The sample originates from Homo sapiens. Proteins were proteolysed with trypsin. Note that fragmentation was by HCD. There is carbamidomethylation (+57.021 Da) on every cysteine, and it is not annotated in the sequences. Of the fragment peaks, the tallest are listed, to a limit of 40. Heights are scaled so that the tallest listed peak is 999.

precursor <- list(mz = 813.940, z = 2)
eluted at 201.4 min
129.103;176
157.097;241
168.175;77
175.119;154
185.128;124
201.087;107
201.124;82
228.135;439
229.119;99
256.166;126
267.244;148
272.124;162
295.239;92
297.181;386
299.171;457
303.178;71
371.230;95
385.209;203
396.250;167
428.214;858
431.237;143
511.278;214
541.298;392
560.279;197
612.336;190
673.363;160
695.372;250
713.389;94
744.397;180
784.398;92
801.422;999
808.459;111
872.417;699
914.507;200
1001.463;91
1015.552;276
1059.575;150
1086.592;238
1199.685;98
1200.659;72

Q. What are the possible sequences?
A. (carb)-LAAELATLGALEQQR 99%

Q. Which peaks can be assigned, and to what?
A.
- 175.119: y1
- 303.178: y2
- 431.237: y3
- 560.279: y4
- 673.363: y5
- 744.397: y6
- 801.422: y7
- 914.507: y8
- 1015.552: y9
- 1086.592: y10
- 1199.685: y11
- 157.097: b1
- 228.135: b2
- 299.171: b3
- 428.214: b4
- 541.298: b5
- 612.336: b6
- 713.389: b7
- 784.398: y7-17
- 695.372: b7-18
- 808.459: b8-18
- 129.103: a1
- 185.128: int LA
- 201.087: int AE
- 272.124: int AAE
- 385.209: int AAEL

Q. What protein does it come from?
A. Protein FAM98C (FAM98C, Q17RN3), residues 46 to 60.